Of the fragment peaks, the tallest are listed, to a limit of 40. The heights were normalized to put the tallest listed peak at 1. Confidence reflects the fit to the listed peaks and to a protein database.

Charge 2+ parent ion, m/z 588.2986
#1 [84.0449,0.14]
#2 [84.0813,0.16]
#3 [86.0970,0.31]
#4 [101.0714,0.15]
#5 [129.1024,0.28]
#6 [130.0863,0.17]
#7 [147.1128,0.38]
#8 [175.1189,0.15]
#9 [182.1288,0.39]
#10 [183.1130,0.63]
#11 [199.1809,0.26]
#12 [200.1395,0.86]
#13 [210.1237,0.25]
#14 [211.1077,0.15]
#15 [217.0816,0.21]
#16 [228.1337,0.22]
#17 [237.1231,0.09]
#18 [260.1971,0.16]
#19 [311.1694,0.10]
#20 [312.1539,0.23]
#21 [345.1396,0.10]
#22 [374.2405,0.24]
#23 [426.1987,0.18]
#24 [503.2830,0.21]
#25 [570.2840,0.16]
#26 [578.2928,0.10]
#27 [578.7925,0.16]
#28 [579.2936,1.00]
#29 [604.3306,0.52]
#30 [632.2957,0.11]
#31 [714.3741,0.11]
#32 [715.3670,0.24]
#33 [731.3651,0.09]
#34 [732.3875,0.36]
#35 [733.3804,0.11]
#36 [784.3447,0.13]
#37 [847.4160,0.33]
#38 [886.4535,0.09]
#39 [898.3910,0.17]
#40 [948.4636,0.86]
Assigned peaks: 147.1128 (y1 +K), 260.1971 (y2 +L), 374.2405 (y3 +N), 503.2830 (y4 +E), 604.3306 (y5 +T), 732.3875 (y6 +Q), 847.4160 (y7 +D), 948.4636 (y8 +T), 228.1337 (b2 +QV), 129.1024 (y1-H2O), 130.0863 (y1-NH3), 714.3741 (y6-H2O), 715.3670 (y6-NH3), 210.1237 (b2-H2O), 211.1077 (b2-NH3), 311.1694 (b3-H2O), 312.1539 (b3-NH3), 426.1987 (b4-H2O), 784.3447 (b7-H2O), 898.3910 (b8-H2O), 101.0714 (a1), 200.1395 (a2), 579.2936 (parent-H2O(2+)), 217.0816 (internal-TD), 345.1396 (internal-TDQ), 84.0449 (E-H2O immonium), 84.0813 (K-NH3 immonium), 86.0970 (L/I immonium)
First choice: QVTDQTENLK (confidence 99%)
Modifications: none | Explained intensity: 78% | Backbone bonds with an ion: 8 of 9 | Residues whose order the peaks leave open: Q1-V2

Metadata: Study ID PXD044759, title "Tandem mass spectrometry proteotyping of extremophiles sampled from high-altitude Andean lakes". The sample: organism: unclassified Chromatiaceae bacterium; strain: isolate SS13; material: cells. Cleaved with trypsin. Spectra from Q Exactive HF.